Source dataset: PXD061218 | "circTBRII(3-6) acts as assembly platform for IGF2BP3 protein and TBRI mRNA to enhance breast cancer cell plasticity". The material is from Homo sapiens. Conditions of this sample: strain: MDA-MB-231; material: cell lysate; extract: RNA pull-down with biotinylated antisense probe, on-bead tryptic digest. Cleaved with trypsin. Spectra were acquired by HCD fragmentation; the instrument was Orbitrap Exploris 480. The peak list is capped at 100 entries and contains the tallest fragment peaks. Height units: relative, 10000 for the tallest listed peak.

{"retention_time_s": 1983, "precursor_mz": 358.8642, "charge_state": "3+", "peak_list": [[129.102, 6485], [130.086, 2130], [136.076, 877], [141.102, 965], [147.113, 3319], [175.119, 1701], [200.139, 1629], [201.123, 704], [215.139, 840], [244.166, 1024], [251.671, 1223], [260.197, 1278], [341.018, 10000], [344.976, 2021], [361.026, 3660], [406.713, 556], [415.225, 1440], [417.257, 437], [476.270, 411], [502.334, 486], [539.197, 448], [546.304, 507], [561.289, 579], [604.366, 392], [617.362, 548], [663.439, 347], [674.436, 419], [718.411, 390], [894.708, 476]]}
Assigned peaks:
  129.102 y1-H2O
  130.086 y1-NH3
  147.113 y1
  200.139 a2
  251.671 y4^2+
  260.197 y2
  415.225 y7-H2O^2+
  502.334 y4
  617.362 y5
  718.411 y6
Possible sequences:
1. NLETDNKIK, confident
PTMs: none
Theoretical neutral mass: 1073.5717 Da
Backbone bonds with an ion: 5 of 8
Protein match: RecQ-mediated genome instability protein 1 (RMI1, Q9H9A7)
Location: 420-428
Species: Homo sapiens
Neutral mass: 1073.571 Da